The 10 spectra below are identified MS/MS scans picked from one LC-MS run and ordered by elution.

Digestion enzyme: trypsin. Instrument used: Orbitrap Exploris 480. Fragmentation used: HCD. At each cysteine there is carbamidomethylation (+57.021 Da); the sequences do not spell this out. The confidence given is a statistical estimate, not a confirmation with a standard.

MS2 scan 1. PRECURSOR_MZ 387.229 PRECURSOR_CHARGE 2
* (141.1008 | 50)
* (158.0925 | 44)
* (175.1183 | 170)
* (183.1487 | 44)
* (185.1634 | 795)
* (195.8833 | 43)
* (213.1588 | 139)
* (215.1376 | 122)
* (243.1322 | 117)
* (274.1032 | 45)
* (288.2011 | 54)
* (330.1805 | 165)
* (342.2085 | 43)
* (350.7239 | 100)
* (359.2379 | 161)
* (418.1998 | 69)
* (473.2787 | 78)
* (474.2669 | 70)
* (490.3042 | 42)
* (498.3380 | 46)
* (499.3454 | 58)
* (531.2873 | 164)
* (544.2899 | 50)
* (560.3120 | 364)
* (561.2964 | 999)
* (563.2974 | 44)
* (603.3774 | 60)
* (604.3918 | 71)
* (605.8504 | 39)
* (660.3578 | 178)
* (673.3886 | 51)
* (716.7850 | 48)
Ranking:
  LVSDAIR [0.99]
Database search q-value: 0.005
Stretches of unproven order: none
Ions assigned: y1-NH3+ = 158.0925 | y1+ = 175.1183 | a2+ = 185.1634 | b2+ = 213.1588 | internal SDA = 274.1032 | y2+ = 288.2011 | y3-NH3+ = 342.2085 | y3+ = 359.2379 | y4+ = 474.2669 | y5+ = 561.2964 | y6+ = 660.3578

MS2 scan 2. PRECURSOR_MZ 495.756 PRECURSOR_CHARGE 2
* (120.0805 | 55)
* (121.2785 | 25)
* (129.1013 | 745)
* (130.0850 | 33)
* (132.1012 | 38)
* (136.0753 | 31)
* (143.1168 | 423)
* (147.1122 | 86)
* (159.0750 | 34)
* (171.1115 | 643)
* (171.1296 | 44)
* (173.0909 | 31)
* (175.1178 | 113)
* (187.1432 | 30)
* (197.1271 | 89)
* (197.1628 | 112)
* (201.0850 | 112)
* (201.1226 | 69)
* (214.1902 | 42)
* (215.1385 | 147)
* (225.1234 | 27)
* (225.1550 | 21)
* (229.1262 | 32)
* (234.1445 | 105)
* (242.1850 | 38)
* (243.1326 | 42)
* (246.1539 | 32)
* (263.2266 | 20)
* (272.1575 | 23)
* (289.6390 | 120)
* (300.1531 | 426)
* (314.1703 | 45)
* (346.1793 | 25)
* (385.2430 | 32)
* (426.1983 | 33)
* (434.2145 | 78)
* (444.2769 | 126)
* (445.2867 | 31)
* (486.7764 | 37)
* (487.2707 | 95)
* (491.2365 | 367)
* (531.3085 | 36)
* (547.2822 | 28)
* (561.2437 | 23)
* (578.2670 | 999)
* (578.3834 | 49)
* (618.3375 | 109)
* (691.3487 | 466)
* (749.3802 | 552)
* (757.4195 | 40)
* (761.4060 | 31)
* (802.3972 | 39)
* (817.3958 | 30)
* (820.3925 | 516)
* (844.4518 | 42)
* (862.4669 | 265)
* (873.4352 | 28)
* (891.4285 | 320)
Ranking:
  VAEISGGMAR [0.99]
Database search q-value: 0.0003
Stretches of unproven order: G7-M8
Ions assigned: a2+ = 143.1168 | b2+ = 171.1115 | internal AE-CO = 173.0909 | y1+ = 175.1178 | internal AE = 201.0850 | internal IS = 201.1226 | internal EI-CO = 215.1385 | internal EI-H2O = 225.1234 | y2-NH3+ = 229.1262 | internal EI = 243.1326 | y2+ = 246.1539 | a3+ = 272.1575 | y6++ = 289.6390 | b3+ = 300.1531 | internal AEI = 314.1703 | y7++ = 346.1793 | y4+ = 434.2145 | y5+ = 491.2365 | y6-NH3+ = 561.2437 | y6+ = 578.2670 | y7+ = 691.3487 | y8+ = 820.3925 | y9+ = 891.4285

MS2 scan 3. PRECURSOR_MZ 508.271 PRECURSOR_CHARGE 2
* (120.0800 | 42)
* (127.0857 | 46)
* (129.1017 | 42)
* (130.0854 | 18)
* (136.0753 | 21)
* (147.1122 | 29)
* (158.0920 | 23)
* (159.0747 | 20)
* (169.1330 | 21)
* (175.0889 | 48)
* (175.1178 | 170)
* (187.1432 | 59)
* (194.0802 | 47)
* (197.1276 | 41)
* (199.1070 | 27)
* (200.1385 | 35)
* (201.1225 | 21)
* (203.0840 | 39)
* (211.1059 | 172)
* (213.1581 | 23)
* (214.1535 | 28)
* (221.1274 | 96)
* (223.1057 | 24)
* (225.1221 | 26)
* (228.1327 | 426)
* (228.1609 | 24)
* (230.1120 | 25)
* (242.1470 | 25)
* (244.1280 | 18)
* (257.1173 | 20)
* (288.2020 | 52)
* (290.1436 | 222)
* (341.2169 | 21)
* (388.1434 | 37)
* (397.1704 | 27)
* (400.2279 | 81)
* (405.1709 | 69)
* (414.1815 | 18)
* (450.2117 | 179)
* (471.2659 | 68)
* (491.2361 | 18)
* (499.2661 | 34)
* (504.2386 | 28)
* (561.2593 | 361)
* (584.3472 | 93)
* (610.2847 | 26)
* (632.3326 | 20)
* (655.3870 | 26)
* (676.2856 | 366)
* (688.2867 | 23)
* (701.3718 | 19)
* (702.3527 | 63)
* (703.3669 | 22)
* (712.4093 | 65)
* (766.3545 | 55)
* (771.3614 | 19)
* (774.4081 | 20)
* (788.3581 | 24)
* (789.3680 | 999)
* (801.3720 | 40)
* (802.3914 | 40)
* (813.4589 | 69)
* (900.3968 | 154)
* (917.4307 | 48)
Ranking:
  AMTGALAPAGR [0.90]
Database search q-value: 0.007
Stretches of unproven order: A1-M2, P8-G10
Ions assigned: y1-NH3+ = 158.0920 | a2+ = 175.0889 | y1+ = 175.1178 | b2+ = 203.0840 | y4+ = 400.2279 | b5-H2O+ = 414.1815 | y5+ = 471.2659 | parent-H2O++ = 499.2661 | y6+ = 584.3472 | y7+ = 655.3870 | y8+ = 712.4093 | y9+ = 813.4589

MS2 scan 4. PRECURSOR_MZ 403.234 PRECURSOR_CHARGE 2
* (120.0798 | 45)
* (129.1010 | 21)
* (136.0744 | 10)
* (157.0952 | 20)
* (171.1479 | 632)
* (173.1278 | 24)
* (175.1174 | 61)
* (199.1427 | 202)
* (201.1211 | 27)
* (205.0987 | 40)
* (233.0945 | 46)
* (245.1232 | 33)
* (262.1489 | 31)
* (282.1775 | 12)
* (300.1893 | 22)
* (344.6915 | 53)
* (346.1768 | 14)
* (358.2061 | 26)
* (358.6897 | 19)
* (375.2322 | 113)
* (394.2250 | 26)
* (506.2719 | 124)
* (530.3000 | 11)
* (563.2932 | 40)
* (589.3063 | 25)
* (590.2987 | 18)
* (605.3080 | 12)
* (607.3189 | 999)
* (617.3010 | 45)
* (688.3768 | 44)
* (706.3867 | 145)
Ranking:
  VVTMLSR [0.99]
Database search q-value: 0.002
Stretches of unproven order: none
Ions assigned: a2+ = 171.1479 | internal VT-CO = 173.1278 | y1+ = 175.1174 | b2+ = 199.1427 | internal VT = 201.1211 | internal TM-CO = 205.0987 | internal TM = 233.0945 | y2-NH3+ = 245.1232 | y2+ = 262.1489 | b3-H2O+ = 282.1775 | b3+ = 300.1893 | y6-H2O++ = 344.6915 | internal TML = 346.1768 | y3-NH3+ = 358.2061 | y3+ = 375.2322 | parent-H2O++ = 394.2250 | y4+ = 506.2719 | y5-H2O+ = 589.3063 | y5+ = 607.3189 | y6-H2O+ = 688.3768 | y6+ = 706.3867

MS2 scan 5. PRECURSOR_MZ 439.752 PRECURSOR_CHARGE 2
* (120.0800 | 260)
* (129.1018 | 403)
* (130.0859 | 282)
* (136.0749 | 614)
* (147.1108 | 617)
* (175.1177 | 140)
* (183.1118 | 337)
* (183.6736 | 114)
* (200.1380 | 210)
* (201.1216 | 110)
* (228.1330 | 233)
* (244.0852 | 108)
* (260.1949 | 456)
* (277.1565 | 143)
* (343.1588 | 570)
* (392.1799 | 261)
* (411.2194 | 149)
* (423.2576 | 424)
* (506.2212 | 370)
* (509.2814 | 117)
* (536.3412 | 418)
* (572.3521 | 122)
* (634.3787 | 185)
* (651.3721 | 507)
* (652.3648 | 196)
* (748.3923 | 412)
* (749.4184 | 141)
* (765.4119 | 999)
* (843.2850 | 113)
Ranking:
  INDYLLK [0.98]
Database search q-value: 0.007
Stretches of unproven order: none
Ions assigned: y1-H2O+ = 129.1018 | y1-NH3+ = 130.0859 | imm. Y = 136.0749 | y1+ = 147.1108 | a2+ = 200.1380 | b2+ = 228.1330 | y2+ = 260.1949 | b3+ = 343.1588 | internal DYL = 392.1799 | b4+ = 506.2212 | y4+ = 536.3412 | y5+ = 651.3721 | y6+ = 765.4119

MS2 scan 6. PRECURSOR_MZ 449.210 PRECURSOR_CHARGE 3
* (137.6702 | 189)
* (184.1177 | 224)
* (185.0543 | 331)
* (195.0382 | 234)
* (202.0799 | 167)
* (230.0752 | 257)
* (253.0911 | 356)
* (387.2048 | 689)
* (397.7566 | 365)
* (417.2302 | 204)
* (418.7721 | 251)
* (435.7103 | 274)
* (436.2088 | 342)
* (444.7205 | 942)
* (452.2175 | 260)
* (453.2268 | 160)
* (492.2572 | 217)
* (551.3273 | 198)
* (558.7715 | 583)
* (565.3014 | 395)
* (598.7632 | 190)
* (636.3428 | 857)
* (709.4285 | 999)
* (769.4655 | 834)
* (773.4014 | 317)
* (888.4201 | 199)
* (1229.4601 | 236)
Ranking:
  DNDIDHALNYR [0.99]
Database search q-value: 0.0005
Stretches of unproven order: D1-N2, D3-I4, N9-R11
Ions assigned: a2+ = 202.0799 | b2+ = 230.0752 | internal DH = 253.0911 | y6++ = 387.2048 | y7-H2O++ = 435.7103 | y7-NH3++ = 436.2088 | y7++ = 444.7205 | y3+ = 452.2175 | y8-H2O++ = 492.2572 | y9++ = 558.7715 | y4+ = 565.3014 | y5+ = 636.3428 | y6+ = 773.4014 | y7+ = 888.4201

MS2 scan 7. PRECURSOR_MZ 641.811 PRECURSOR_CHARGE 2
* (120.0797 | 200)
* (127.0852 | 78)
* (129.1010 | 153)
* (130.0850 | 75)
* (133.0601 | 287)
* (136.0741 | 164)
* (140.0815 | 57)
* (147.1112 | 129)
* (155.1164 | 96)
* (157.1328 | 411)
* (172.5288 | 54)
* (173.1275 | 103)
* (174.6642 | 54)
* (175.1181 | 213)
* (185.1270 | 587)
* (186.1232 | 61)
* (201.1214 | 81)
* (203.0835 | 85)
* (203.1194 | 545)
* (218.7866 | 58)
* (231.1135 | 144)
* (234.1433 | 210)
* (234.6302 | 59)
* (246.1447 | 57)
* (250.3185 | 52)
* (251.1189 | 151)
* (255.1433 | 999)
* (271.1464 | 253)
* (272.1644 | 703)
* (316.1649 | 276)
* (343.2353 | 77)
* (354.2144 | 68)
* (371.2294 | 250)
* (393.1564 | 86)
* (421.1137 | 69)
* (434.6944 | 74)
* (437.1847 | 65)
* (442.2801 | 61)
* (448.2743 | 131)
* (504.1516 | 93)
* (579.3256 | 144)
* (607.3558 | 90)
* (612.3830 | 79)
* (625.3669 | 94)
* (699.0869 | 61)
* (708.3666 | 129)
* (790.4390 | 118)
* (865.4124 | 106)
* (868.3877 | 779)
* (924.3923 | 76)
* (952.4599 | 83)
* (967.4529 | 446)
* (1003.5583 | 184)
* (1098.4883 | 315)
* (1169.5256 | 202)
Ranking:
  LAMVCEMTISK [0.99]
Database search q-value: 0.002
Stretches of unproven order: E6-M7, T8-I9
Ions assigned: y1-H2O+ = 129.1010 | y1-NH3+ = 130.0850 | y1+ = 147.1112 | a2+ = 157.1328 | b2+ = 185.1270 | y2+ = 234.1433 | b3+ = 316.1649 | y7++ = 434.6944 | y4+ = 448.2743 | y6+ = 708.3666 | y7+ = 868.3877 | y8+ = 967.4529 | y9+ = 1098.4883 | y10+ = 1169.5256

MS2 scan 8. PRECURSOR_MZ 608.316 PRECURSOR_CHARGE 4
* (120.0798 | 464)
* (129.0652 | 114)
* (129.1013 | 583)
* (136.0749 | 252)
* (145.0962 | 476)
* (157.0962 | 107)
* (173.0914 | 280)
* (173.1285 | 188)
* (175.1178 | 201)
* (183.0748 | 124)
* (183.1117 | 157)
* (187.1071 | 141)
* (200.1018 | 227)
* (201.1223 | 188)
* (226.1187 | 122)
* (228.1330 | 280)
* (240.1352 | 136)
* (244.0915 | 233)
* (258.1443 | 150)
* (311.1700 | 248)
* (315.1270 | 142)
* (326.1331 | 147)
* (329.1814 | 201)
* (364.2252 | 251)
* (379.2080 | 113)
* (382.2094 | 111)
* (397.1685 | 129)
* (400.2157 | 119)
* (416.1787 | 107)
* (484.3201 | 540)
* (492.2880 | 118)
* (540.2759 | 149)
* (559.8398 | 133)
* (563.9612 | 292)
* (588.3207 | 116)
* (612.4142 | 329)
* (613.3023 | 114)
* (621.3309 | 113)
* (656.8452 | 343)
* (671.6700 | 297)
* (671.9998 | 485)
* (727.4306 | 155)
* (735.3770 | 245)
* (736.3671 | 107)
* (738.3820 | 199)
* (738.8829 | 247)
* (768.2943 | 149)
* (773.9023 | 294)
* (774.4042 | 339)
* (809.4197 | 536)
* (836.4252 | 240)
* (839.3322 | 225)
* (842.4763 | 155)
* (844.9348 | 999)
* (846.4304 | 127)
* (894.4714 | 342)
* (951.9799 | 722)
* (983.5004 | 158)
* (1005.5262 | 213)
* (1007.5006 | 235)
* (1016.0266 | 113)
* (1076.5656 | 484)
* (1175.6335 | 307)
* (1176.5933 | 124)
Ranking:
  AGVTAQDVAAVYHAAYDDKPLVR [0.99]
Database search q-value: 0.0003
Stretches of unproven order: A1-G2, Y12-A14, P20-V22
Ions assigned: b2+ = 129.0652 | internal GV-CO = 129.1013 | imm. Y = 136.0749 | internal TA-CO = 145.0962 | internal GV = 157.0962 | internal TA = 173.0914 | internal VT-CO = 173.1285 | y1+ = 175.1178 | internal VT-H2O = 183.1117 | internal AQ = 200.1018 | internal VT = 201.1223 | b3+ = 228.1330 | internal GVT-H2O = 240.1352 | internal QD = 244.0915 | internal GVT = 258.1443 | b4-H2O+ = 311.1700 | internal AQD = 315.1270 | b4+ = 329.1814 | y6++ = 364.2252 | b5-H2O+ = 382.2094 | b5+ = 400.2157 | y4+ = 484.3201 | y5+ = 612.4142 | y6+ = 727.4306 | y13++ = 773.9023 | y13++ M+1 = 774.4042 | y14++ = 809.4197 | y15-NH3++ = 836.4252 | y7+ = 842.4763 | y15++ = 844.9348 | y16++ = 894.4714 | y17++ = 951.9799 | b11+ = 983.5004 | y8+ = 1005.5262 | y18-NH3++ = 1007.5006 | y18++ = 1016.0266 | y9+ = 1076.5656
Looks chimeric with: M[+15.9949]HGPEEAAFTNELFGR, 3+, precursor 607.95. Ions: y3+ = 379.2080 | y4+ = 492.2880 | y5+ = 621.3309 | y6+ = 735.3770 | b7+ = 768.2943 | b8+ = 839.3322

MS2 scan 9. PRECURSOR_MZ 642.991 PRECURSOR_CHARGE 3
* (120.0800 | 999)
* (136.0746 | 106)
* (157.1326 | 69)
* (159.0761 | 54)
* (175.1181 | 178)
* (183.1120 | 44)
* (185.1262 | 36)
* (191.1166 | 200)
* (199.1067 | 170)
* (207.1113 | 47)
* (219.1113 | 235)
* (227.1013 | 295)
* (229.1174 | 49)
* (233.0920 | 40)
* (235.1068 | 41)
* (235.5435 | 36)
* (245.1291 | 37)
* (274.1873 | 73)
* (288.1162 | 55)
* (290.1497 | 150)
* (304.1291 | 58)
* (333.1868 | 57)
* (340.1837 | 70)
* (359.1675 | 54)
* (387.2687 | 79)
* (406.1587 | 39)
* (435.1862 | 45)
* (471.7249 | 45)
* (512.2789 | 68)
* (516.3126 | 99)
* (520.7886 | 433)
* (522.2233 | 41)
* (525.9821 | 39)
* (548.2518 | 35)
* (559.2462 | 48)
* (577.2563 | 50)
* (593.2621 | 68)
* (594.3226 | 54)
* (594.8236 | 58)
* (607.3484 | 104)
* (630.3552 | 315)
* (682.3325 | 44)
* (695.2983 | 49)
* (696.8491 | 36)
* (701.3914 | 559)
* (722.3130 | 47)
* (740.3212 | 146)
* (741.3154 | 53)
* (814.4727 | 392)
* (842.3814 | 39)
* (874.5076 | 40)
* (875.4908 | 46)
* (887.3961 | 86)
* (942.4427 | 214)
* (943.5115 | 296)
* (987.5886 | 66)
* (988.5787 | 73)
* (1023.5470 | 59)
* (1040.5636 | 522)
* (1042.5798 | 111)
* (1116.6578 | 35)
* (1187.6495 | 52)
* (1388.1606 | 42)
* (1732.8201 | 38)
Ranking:
  FAAYSAEFPELANELVR [0.99]
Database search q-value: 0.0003
Stretches of unproven order: F1-A2, Y4-E7
Ions assigned: imm. F = 120.0800 | imm. Y = 136.0746 | internal LA-CO = 157.1326 | internal SA = 159.0761 | y1+ = 175.1181 | internal LA = 185.1262 | a2+ = 191.1166 | internal PE-CO = 199.1067 | internal AY-CO = 207.1113 | b2+ = 219.1113 | internal PE = 227.1013 | internal AY = 235.1068 | internal FP = 245.1291 | y2+ = 274.1873 | internal SAE = 288.1162 | b3+ = 290.1497 | internal PEL = 340.1837 | y3+ = 387.2687 | internal SAEF = 435.1862 | y9-NH3++ = 512.2789 | y4+ = 516.3126 | y9++ = 520.7886 | b6-H2O+ = 593.2621 | y10++ = 594.3226 | y10++ M+1 = 594.8236 | y5+ = 630.3552 | y6+ = 701.3914 | b7-H2O+ = 722.3130 | b7+ = 740.3212 | y7+ = 814.4727 | b8+ = 887.3961 | y8+ = 943.5115 | y9-NH3+ = 1023.5470 | y9+ = 1040.5636 | y10+ = 1187.6495

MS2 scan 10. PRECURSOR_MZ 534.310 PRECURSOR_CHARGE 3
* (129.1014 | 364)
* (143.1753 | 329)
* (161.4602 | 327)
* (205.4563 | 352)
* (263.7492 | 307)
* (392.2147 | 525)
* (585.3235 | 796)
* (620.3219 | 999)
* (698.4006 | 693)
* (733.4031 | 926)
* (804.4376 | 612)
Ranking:
  DIKDLIVALDIGTSK [0.90]
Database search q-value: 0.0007
Stretches of unproven order: D1-L5, D10-I11, G12-K15
Ions assigned: y1-H2O+ = 129.1014 | y4+ = 392.2147 | b5+ = 585.3235 | y6+ = 620.3219 | b6+ = 698.4006 | y7+ = 733.4031 | y8+ = 804.4376